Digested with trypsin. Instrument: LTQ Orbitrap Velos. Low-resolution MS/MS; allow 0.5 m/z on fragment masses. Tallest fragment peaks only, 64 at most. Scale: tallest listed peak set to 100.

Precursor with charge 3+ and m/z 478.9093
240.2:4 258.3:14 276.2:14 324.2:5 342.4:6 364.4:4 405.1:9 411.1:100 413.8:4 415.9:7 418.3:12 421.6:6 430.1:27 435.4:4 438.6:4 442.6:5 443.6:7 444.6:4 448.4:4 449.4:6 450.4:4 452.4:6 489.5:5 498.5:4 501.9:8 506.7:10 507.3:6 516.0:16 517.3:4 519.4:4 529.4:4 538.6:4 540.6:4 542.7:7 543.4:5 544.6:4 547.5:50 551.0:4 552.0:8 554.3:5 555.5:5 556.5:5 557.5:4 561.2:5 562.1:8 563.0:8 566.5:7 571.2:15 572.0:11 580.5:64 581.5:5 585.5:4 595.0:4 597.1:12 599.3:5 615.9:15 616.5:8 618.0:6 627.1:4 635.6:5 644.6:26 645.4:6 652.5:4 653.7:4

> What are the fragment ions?
276.2 y2, 405.1 y3, 547.5 y9²⁺, 615.9 y10²⁺, 411.1 y10³⁺, 516.0 b9²⁺, 580.5 b10²⁺, 644.6 y11²⁺ or b11²⁺

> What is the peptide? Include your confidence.
#1 FGHGRFQTVEEK: secure, 99%